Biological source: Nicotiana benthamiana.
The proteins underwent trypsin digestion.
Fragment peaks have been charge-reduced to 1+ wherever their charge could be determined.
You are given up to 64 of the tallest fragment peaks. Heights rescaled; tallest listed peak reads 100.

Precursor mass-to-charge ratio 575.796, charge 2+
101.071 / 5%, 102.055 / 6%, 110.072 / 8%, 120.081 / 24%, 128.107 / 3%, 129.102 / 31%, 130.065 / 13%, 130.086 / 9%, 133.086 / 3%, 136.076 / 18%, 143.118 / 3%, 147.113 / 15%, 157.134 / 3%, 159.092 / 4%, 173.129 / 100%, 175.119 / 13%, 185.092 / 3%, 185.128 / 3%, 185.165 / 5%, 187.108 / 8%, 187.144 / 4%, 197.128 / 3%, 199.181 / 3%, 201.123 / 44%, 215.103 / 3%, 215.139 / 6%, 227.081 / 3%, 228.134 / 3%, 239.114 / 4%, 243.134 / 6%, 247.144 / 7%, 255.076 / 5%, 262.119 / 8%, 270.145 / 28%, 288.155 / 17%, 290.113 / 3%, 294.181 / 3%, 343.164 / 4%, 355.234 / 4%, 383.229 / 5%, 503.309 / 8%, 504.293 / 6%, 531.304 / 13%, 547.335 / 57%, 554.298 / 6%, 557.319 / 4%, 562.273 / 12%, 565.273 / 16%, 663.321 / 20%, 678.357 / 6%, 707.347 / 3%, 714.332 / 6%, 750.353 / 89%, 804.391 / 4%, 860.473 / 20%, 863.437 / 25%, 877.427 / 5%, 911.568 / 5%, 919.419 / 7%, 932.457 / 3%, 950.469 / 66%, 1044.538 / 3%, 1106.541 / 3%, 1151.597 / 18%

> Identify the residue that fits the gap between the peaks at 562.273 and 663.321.
A difference of 101.048 is observed; it matches threonine (T), residue mass 101.048.

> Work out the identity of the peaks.
175.12 y1+ +R
562.27 y4+ +SNW
663.32 y5+ +T
750.35 y6+ +S
863.44 y7+ +I
950.47 y8+ +S
201.12 b2+ +SL
288.16 b3+ +S
932.46 y8-H2O+
270.15 b3-H2O+
383.23 b4-H2O+
173.13 a2+
159.09 imm(W)

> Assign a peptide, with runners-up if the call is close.
SLSISTSNWR
P(correct): 99%

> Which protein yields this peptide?
Carbamoyl phosphate synthase small chain, chloroplastic (LOC104240792, A0A1U7Y409, Nicotiana sylvestris), residues 138 to 147; it is shared, with other genes numbering 2.